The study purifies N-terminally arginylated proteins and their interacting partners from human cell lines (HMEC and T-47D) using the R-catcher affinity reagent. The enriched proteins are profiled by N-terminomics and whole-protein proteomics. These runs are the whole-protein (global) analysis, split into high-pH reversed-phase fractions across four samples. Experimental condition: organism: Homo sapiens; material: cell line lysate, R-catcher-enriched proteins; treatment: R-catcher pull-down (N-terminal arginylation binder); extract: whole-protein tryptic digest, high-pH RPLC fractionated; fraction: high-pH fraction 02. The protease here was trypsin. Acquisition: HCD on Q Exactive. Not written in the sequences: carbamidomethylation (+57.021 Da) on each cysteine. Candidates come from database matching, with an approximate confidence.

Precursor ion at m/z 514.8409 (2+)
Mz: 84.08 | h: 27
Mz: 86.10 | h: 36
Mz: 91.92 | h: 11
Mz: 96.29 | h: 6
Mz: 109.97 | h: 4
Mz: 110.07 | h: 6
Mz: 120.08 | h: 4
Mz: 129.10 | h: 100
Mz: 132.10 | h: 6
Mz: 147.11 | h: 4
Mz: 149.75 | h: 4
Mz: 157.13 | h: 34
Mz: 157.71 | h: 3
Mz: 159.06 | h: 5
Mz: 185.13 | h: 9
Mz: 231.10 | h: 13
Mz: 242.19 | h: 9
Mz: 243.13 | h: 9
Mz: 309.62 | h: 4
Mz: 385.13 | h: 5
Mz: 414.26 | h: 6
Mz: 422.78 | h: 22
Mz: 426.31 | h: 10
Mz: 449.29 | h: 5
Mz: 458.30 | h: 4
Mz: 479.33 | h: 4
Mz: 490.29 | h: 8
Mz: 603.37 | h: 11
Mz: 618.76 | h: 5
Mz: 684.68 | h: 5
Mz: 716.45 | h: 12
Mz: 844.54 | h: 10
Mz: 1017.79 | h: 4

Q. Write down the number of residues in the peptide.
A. 9 residues in total.

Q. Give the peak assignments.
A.
y1 +L	132.10
y4 +KTE	490.29
y5 +L	603.37
y6 +L	716.45
y7 +K	844.54
y7++	422.78
y8++ +L	479.33
b2 +AL	185.13
b4 +KL	426.31
b8++	449.29
y2-H2O	243.13
y7-NH3++	414.26
a2	157.13
int(TE)	231.10
int(LK)	242.19
K-NH3 immonium	84.08
L/I immonium	86.10

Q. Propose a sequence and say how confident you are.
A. ALKLLKTEL
Confidence: 0.99

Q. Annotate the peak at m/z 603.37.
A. The identity of the m/z 603.37 peak is y5: the last 5 residues (LKTEL), charge 1+.

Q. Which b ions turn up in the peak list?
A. b2, b4 and b8.